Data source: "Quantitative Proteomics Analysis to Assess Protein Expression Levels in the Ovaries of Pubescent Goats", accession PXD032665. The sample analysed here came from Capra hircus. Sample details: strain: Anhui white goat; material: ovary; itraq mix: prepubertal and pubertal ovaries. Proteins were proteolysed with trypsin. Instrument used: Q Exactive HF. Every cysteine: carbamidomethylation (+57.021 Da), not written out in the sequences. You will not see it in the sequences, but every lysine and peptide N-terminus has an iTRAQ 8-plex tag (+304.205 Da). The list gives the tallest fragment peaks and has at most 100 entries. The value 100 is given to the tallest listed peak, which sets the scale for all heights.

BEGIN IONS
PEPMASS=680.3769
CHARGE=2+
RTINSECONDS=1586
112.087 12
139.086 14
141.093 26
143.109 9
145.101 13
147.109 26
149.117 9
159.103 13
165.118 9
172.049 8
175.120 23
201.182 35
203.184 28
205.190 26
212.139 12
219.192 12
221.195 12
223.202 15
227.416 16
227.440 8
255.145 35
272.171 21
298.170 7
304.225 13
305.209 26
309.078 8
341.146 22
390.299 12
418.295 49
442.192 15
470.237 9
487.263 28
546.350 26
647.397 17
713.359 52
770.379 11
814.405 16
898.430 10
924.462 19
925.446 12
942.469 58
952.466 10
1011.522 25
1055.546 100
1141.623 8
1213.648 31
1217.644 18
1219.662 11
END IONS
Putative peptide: IQTPENTPR (confidence 0.99)
Chemical formula: C51[13C]7H98N17[15N]O19 | Calculated mass: 1358.7461 Da | Mass error: -5.0 ppm | Share of listed intensity explained: 43% | Cleavages seen: 6 of 8 | Observed mass: 1358.739 Da | Order taken from the database: P4-E5, N6-T7
Assigned peaks: y(8) = 942.469; y(6) = 713.359; b(1) = 418.295; y(2)-17 = 255.145; y(4) = 487.263; b(2) = 546.350; y(1) = 175.120; internal PEN = 341.146; y(2) = 272.171; y(8)-18 = 924.462; b(3) = 647.397; y(7) = 814.405; internal TPEN = 442.192; a(1) = 390.299; immonium R-17 = 112.087; y(8)-17 = 925.446; y(4)-17 = 470.237